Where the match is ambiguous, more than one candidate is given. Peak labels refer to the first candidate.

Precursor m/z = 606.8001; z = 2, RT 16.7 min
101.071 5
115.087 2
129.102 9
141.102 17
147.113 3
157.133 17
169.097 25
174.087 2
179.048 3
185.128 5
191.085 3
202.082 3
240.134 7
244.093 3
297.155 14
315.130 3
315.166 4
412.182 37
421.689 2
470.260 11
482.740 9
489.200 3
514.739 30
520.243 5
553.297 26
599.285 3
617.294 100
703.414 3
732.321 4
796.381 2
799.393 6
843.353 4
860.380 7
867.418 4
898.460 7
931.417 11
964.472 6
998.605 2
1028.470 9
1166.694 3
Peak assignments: y1 +K (147.113), y4 +PM[Oxidation]E (520.243), y5 +P (617.294), y6 +D (732.321), y7 +Q (860.380), y8 +A (931.417), y9 +P (1028.470), y9^2 (514.739), b2 +AL (185.128), y1-H2O (129.102), y5-CH4SO (553.297), y5-H2O (599.285), y7-CH4SO (796.381), y7-NH3 (843.353), y7-H2O^2 (421.689), y8-CH4SO (867.418), y9-CH4SO (964.472), y9-CH4SO^2 (482.740), a2 (157.133), int. PA-CO (141.102), int. PA (169.097), int. QD (244.093), int. PAQ (297.155), int. AQD (315.130), int. PAQD (412.182), imm. Q (101.071)
Match: ALPAQDPPM[Oxidation]EK
Conf.: almost certain, 99%
Calculated mass: 1211.5856 Da
Intensity explained: 85%
Bonds covered: 7 of 10
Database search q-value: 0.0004
Precursor neutral mass: 1211.586 Da
Residues the ladder does not order: A1-L2, P8-E10

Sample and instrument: Sample origin: Homo sapiens. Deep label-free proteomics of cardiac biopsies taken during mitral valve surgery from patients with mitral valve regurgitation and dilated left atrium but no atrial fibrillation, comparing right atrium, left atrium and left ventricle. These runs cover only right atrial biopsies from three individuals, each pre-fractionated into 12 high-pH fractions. Digestion: trypsin. Fragmentation was carried out by HCD, with Q Exactive as the instrument.